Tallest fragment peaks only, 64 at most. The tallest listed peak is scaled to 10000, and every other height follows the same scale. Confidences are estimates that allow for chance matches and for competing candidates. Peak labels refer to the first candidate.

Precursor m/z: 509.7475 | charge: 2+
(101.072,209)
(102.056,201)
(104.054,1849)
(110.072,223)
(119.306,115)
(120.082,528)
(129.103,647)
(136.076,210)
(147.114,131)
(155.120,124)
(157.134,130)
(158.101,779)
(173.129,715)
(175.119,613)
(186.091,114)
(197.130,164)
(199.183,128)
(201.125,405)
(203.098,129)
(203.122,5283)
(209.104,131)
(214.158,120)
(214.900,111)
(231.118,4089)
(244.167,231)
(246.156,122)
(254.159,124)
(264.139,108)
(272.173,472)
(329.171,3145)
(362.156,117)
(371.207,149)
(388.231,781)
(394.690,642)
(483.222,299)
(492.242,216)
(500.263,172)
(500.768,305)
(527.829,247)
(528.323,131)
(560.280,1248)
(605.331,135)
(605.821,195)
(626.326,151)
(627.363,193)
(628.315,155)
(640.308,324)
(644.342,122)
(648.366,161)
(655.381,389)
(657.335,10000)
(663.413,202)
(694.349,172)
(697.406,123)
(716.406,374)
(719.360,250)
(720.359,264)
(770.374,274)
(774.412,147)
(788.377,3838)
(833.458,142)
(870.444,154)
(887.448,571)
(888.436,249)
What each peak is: [(175.119, "y1"), (388.231, "y3"), (560.280, "y5"), (657.335, "y6"), (329.171, "y6²⁺"), (788.377, "y7"), (394.690, "y7²⁺"), (887.448, "y8"), (231.118, "b2"), (362.156, "b3"), (371.207, "y3-NH3"), (640.308, "y6-NH3"), (770.374, "y7-H2O"), (203.122, "a2"), (483.222, "internal-PGDNV"), (104.054, "M immonium")]
Hits: {"MVMPGDNVR": "99%"}
Modified residues: none
Molecular formula: C41H71N13O13S2
Monoisotopic mass: 1017.4736 Da
Precursor error: +6.7 ppm
Bond coverage: 6 of 8
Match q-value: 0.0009
Source protein: Elongation factor Tu (tuf, A0A1M6M036)
Location: 356-364
Observed mass: 1017.480 Da
Order not shown by the fragments: G5-D6, N7-V8

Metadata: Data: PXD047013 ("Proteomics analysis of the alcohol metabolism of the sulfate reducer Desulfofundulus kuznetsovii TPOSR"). The specimen is from Desulfofundulus sp. TPOSR. Experimental condition: strain: TPOSR (DSM 110707); genome: GCF_011393055.1; material: cells; treatment: methanol (20 mM) as electron donor; time: mid-exponential phase. For digestion, trypsin was used. The measurements used Orbitrap Exploris 480 as the mass spectrometer and HCD for fragmentation.